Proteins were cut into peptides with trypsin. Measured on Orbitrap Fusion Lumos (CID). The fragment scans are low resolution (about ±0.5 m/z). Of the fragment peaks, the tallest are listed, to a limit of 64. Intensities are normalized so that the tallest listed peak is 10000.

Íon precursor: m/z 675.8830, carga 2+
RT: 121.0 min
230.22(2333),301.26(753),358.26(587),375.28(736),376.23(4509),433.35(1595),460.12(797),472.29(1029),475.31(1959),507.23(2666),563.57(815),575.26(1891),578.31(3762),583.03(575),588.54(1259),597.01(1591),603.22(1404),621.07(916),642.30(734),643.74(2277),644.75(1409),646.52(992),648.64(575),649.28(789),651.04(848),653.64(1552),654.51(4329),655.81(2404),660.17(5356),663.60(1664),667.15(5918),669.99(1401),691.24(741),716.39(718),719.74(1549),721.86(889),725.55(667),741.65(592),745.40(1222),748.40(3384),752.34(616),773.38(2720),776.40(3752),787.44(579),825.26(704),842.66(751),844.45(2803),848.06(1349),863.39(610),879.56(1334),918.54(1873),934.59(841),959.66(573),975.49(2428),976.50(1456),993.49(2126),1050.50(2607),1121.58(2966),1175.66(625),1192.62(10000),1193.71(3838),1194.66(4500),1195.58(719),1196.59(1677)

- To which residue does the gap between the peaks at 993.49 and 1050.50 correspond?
  The match is glycine (G): gap 57.01, residue mass 57.02.

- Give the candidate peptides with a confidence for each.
  [TMT6plex]-AGNMGLAMK[TMT6plex]
Conf.: 99%
Lower-ranked matches: nothing close

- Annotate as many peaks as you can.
  b1+ 301.26 | y1+ 376.23 | b3+ 472.29 | y2+ 507.23 | a4+ 575.26 | y3+ 578.31 | b4+ 603.22 | b5-H2O+ 642.30 | b5+ 660.17 | prec-H2O++ 667.15 | y4+ 691.24 | a6+ 745.40 | y5+ 748.40 | b6+ 773.38 | b7+ 844.45 | y6+ 879.56 | b8+ 975.49 | y7+ 993.49 | y8+ 1050.50

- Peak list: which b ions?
  b1, b3, b4, b5, b6, b7 and b8.